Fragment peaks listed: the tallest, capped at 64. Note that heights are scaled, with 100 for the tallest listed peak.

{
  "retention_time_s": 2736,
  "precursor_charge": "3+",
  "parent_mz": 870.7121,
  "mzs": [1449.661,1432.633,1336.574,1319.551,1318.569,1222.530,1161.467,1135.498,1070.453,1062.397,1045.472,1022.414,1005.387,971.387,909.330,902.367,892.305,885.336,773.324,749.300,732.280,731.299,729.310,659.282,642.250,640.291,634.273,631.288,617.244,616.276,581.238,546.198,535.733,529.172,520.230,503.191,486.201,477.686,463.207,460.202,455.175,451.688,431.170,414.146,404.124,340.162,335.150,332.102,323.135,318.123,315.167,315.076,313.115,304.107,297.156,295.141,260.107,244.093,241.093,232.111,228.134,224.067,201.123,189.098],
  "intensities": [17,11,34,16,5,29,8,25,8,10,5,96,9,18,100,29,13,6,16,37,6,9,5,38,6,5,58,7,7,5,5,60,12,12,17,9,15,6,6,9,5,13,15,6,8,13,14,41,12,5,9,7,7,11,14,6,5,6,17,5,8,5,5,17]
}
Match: (cam)-NC(cam)VDINEC(cam)VLNSLLC(cam)DNGQC(cam)R (0.85)
Modifications: carbamidomethylation on the N-terminus, carbamidomethylation on C2, carbamidomethylation on C8, carbamidomethylation on C15 and carbamidomethylation on C20
Elemental formula: C101H168N34O39S4
Theoretical neutral mass: 2609.1091 Da
Error: +2.1 ppm
Matched intensity: 81%
Measured neutral mass: 2609.114 Da
Order not shown by the fragments: N1-C2, C20-R21
Ion assignments: internal-SL = 201.123; internal-IN = 228.134; internal-C(cam)V-CO = 232.111; internal-NE = 244.093; internal-C(cam)V = 260.107; internal-LNS-H2O = 297.156; a2 = 304.107; b2-NH3 = 315.076; internal-LNS = 315.167; y2-NH3 = 318.123; b2 = 332.102; y2 = 335.150; internal-NEC(cam) = 404.124; b3-NH3 = 414.146; b3 = 431.170; y3 = 463.207; internal-NEC(cam)V = 503.191; y4 = 520.230; b4-NH3 = 529.172; b4 = 546.198; y5-NH3 = 617.244; a5 = 631.288; y5 = 634.273; b5-NH3 = 642.250; b5 = 659.282; y6 = 749.300; b6 = 773.324; b7-NH3 = 885.336; y7-NH3 = 892.305; b7 = 902.367; y7 = 909.330; y8-NH3 = 1005.387; y8 = 1022.414; b8 = 1062.397; y9 = 1135.498; b9 = 1161.467; y10 = 1222.530; y11-H2O = 1318.569; y11-NH3 = 1319.551; y11 = 1336.574; y12-NH3 = 1432.633; y12 = 1449.661

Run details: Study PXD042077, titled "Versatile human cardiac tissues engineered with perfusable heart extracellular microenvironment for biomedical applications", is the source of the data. Sample source (organism): Sus scrofa domesticus. Sample details: material: decellularized heart extracellular matrix hydrogel. enzyme=trypsin. Peptides were fragmented with HCD and the spectra were recorded on Q Exactive HF.